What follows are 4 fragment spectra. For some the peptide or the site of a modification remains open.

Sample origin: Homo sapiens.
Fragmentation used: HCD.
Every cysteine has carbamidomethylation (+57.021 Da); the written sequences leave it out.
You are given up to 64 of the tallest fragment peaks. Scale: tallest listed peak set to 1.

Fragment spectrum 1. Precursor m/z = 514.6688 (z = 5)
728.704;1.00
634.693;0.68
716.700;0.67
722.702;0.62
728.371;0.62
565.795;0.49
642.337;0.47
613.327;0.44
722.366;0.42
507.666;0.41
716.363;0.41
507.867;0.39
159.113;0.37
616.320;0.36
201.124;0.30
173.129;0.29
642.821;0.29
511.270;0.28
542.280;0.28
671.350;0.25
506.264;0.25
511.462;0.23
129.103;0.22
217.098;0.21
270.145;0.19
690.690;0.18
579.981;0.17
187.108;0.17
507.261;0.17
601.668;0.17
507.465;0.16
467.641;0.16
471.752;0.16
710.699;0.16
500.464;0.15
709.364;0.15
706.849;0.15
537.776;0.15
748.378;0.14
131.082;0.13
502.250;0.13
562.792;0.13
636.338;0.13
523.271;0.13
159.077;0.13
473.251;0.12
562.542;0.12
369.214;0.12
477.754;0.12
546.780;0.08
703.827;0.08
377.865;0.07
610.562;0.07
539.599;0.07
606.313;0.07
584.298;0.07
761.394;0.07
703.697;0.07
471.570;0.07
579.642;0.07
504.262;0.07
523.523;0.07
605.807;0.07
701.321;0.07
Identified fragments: 471.752 = y8++ | 565.795 = y10++ +TS | 616.320 = y11++ +T | 748.378 = y13++ +YT | 579.642 = y15+++ +IK | 613.327 = y16+++ +T | 642.337 = y17+++ +S | 671.350 = y18+++ +S | 709.364 = y20+++ +GG | 728.371 = y21+++ +G | 761.394 = y22+++ +V | 201.124 = b2 +LS | 129.103 = y1-H2O | 506.264 = y9-H2O++ | 270.145 = b3-H2O | 369.214 = b4-H2O | 173.129 = a2 | 728.704 = y21+++ M+1
Sequences that fit:
  LSSVGGGSSTIKYTTTSSSSRKSYK | very strong, 99%
Modified residues: none
Theoretical neutral mass: 2568.3031 Da

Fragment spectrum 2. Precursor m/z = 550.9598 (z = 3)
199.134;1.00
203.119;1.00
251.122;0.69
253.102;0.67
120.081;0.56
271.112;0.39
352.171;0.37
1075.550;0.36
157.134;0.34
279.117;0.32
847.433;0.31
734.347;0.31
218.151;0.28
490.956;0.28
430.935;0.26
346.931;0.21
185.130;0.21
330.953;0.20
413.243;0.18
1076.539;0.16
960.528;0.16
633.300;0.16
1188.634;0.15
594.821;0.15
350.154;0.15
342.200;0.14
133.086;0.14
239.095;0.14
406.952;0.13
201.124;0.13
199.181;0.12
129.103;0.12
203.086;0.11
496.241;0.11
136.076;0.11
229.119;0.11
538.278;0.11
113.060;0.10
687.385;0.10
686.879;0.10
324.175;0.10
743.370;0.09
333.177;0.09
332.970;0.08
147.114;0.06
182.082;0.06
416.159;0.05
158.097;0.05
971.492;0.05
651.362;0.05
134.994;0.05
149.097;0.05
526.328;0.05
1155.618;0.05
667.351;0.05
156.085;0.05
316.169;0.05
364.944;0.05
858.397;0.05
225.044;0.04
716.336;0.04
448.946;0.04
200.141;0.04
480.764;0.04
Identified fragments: 147.114 = y1 +K | 218.151 = y2 +A | 333.177 = y3 +D | 496.241 = y4 +Y | 633.300 = y5 +H | 734.347 = y6 +T | 847.433 = y7 +L | 960.528 = y8 +I | 480.764 = y8++ | 1075.550 = y9 +D | 538.278 = y9++ | 1188.634 = y10 +I | 594.821 = y10++ | 651.362 = y11++ +I | 686.879 = y12++ +A | 279.117 = b2 +FM | 350.154 = b3 +A | 1155.618 = b10 | 129.103 = y1-H2O | 200.141 = y2-H2O | 201.124 = y2-NH3 | 716.336 = y6-H2O | 251.122 = a2 | 316.169 = internal MAI | 413.243 = internal AIID | 416.159 = internal HYD | 120.081 = immonium F | 136.076 = immonium Y | 687.385 = y12++ M+1
Sequences that fit:
  FMAIIDILTHYDAK | very strong, 99%
Modified residues: none
Theoretical neutral mass: 1649.8487 Da
Organism: Homo sapiens

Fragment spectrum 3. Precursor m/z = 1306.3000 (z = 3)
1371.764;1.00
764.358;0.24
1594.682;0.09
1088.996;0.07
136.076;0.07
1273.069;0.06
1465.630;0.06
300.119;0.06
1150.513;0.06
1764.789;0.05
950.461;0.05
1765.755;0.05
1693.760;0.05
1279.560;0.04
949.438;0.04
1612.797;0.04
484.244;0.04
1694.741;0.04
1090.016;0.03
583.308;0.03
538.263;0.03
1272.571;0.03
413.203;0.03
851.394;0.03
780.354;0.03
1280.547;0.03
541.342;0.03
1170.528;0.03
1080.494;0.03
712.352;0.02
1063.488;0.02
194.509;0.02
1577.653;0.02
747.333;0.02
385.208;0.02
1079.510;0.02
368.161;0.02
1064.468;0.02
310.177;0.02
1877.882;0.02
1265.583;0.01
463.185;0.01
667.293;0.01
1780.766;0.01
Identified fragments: 310.177 = y2 +YK | 538.263 = y4 +NN | 764.358 = y6 +PE | 949.438 = y8 +GQ | 1063.488 = y9 +N | 1150.513 = y10 +S | 1279.560 = y11 +E | 1465.630 = y12 +W | 1594.682 = y13 +E | 1693.760 = y14 +V | 1764.789 = y15 +A | 1877.882 = y16 +I | 1088.996 = y19++ +PSD | 1170.528 = y20++ +Y | 1272.571 = y22++ +GF | 747.333 = y6-NH3 | 1577.653 = y13-NH3 | 1080.494 = y19-NH3++ | 300.119 = internal PSD | 368.161 = internal GFY | 413.203 = internal PSDI | 463.185 = internal YPSD | 484.244 = internal PSDIA | 583.308 = internal PSDIAV | 136.076 = immonium Y | 1273.069 = y22++ M+1
Sequences that fit:
  TKNQVSLTCLVKGFYPSDIAVEWESNGQPENNYK selected as M+1 | weak, 50%
  TKN[Deamidated]QVSLTCLVKGFYPSDIAVEWESNGQPENNYK | very weak, 20%
  TKNQ[Deamidated]VSLTCLVKGFYPSDIAVEWESNGQPENNYK | very weak, 20%

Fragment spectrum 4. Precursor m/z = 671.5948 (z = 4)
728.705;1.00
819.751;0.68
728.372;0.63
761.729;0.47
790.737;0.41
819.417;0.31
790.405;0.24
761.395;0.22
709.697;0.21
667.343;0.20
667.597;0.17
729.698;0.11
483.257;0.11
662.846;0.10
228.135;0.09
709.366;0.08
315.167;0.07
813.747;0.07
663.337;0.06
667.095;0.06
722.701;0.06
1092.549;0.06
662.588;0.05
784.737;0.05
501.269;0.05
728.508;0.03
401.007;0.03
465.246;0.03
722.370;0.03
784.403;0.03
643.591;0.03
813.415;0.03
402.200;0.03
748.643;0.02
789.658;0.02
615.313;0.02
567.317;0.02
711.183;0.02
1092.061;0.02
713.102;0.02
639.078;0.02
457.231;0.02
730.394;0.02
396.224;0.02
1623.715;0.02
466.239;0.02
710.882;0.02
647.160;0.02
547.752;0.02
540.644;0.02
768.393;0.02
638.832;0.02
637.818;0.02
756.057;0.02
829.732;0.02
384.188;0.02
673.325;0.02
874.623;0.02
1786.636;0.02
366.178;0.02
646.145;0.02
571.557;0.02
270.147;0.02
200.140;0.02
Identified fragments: 709.366 = y20+++ | 1092.061 = y21++ +G | 728.372 = y21+++ | 761.395 = y22+++ +V | 790.405 = y23+++ +S | 819.417 = y24+++ +S | 228.135 = b3 +GGL | 315.167 = b4 +S | 402.200 = b5 +S | 501.269 = b6 +V | 615.313 = b8 +GG | 384.188 = b5-H2O | 483.257 = b6-H2O | 768.393 = b17-H2O++ | 200.140 = a3 | 667.095 = precursor-H2O++++ | 667.343 = precursor-NH3++++ | 667.597 = precursor-NH3++++ M+1 | 709.697 = y20+++ M+1 | 728.705 = y21+++ M+1 | 761.729 = y22+++ M+1 | 790.737 = y23+++ M+1 | 819.751 = y24+++ M+1
Sequences that fit:
  GGLSSVGGGSSTIKYTTTSSSSRKSYK | weak, 60%
  other | weak, 40%